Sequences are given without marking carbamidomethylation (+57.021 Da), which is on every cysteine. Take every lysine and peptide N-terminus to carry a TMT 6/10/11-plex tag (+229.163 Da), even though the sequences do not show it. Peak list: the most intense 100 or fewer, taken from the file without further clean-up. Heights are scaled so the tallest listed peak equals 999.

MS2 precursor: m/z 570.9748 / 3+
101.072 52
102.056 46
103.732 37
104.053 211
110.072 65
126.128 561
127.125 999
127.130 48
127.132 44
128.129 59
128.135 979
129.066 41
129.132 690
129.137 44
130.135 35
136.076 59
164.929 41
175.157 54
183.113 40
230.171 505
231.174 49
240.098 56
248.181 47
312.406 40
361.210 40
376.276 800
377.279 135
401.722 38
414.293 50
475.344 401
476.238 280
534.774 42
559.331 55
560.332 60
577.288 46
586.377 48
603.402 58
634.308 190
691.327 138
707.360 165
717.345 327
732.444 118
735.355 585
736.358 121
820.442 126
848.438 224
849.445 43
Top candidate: MDTGTIMEQVK, 99%
PTMs: only the fixed ones | Molecular formula: C67[13C]8H129N15[15N]2O23S2 | Monoisotopic mass: 1709.9098 Da | Error: -4.2 ppm | Cleavages seen: 10 of 10 | Protein: Mitochondrial import inner membrane translocase subunit Tim13 (timm13, Q6DGJ3) | Measured neutral mass: 1709.903 Da | Residues the ladder does not order: none
Fragment ions:
- imm. Q, 101.072
- imm. E, 102.056
- imm. M, 104.053
- reporter ion, 126.128
- reporter ion, 127.125
- reporter ion, 127.130
- reporter ion, 127.132
- reporter ion, 128.129
- reporter ion, 128.135
- reporter ion, 129.132
- reporter ion, 129.137
- reporter ion, 130.135
- whole tag, 230.171
- whole tag isotope, 231.174
- b1, 361.210
- y1, 376.276
- y1 isotope, 377.279
- y2, 475.344
- b2, 476.238
- b3, 577.288
- y3-NH3, 586.377
- y3, 603.402
- b4, 634.308
- a5, 707.360
- b5-H2O, 717.345
- y4, 732.444
- b5, 735.355
- b5 isotope, 736.358
- a6, 820.442
- b6, 848.438
- b6 isotope, 849.445

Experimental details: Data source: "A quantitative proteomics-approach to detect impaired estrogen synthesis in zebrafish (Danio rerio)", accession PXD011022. This sample is of Danio rerio origin. Sample details: material: liver; time: 21 days exposure. Enzyme: trypsin. Spectrometer: Q Exactive.